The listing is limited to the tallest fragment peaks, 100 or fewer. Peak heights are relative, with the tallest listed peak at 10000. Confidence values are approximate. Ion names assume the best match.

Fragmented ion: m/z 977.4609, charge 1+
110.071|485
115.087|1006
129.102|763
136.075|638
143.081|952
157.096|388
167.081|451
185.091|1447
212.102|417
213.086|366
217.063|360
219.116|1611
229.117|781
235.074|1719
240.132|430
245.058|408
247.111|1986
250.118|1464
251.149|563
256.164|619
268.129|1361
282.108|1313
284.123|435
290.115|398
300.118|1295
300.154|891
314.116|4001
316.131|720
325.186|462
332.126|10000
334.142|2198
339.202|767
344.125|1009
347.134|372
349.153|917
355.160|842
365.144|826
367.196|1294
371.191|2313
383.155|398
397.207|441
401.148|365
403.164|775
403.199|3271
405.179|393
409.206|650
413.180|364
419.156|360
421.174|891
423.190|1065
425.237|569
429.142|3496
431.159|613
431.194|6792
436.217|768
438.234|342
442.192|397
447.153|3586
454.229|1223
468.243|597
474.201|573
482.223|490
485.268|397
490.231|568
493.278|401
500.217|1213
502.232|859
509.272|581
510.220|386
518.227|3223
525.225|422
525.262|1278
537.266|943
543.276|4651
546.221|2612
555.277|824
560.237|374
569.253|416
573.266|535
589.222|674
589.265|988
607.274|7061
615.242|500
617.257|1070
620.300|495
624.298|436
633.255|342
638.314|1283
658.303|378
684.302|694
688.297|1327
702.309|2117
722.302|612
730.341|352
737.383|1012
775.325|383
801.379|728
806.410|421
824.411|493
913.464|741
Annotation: 423.190 (y4+); 510.220 (y5+); 607.274 (y6+); 722.302 (y7+); 143.081 (b2+); 256.164 (b3+); 371.191 (b4+); 468.243 (b5+); 555.277 (b6+); 702.309 (b7+); 801.379 (b8+); 405.179 (y4-H2O+); 543.276 (y6-CH4SO+); 589.265 (y6-H2O+); 658.303 (y7-CH4SO+); 537.266 (b6-H2O+); 638.314 (b7-CH4SO+); 684.302 (b7-H2O+); 737.383 (b8-CH4SO+); 824.411 (b9-CH4SO+); 115.087 (a2+); 913.464 (p-CH4SO+)
Suggested sequence: AAIDPSM(ox)VSA
Confidence in the match: 0.99
Modifications: oxidation on M7; Elemental formula: C40H68N10O16S; Monoisotopic mass: 976.4535 Da; Matched intensity: 25%; Bond coverage: 7 of 9; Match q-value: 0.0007; Protein: Maspardin (SPG21, Q9NZD8); Measured neutral mass: 976.454 Da; Stretches of unproven order: S9-A10

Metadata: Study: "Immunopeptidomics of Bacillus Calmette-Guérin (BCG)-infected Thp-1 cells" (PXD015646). Sample details: organism: Homo sapiens infected with Mycobacterium bovis BCG; strain: THP-1; material: macrophage-like cells (PMA-differentiated); treatment: infection with BCG-GFP; extract: HLA class I-bound peptides (W6/32 immunoprecipitation); fraction: pooled even HPLC fractions. Enzyme: none (no digestion step). Measured on Orbitrap Fusion Lumos.